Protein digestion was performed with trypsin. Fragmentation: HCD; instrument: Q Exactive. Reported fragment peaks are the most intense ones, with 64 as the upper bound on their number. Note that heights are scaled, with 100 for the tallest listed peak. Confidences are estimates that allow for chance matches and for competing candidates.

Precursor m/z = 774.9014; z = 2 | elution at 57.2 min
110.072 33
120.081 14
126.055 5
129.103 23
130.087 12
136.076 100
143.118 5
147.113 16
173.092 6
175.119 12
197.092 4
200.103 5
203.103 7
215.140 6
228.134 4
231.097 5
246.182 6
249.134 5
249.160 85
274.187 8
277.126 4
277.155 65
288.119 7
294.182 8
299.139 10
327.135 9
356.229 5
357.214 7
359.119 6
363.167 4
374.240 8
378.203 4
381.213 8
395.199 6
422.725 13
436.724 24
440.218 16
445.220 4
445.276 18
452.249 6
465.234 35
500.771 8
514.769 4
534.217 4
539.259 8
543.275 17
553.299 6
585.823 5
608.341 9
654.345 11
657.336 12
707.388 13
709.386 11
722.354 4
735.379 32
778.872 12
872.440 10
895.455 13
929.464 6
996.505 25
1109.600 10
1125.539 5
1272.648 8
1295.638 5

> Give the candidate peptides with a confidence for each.
IYYLTGETYAQVK, confident

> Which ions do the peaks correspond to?
147.11 = y1; 246.18 = y2; 374.24 = y3; 445.28 = y4; 608.34 = y5; 709.39 = y6; 895.46 = y8; 996.51 = y9; 1109.60 = y10; 1272.65 = y11; 277.16 = b2; 440.22 = b3; 553.30 = b4; 654.35 = b5; 129.10 = y1-H2O; 130.09 = y1-NH3; 356.23 = y3-H2O; 357.21 = y3-NH3; 249.16 = a2; 200.10 = internal-AQ; 203.10 = internal-ET-CO; 215.14 = internal-LT; 228.13 = internal-QV; 231.10 = internal-ET; 288.12 = internal-TGE; 299.14 = internal-YY-CO; 327.14 = internal-YY; 363.17 = internal-YAQ; 378.20 = internal-YLT; 136.08 = imm Y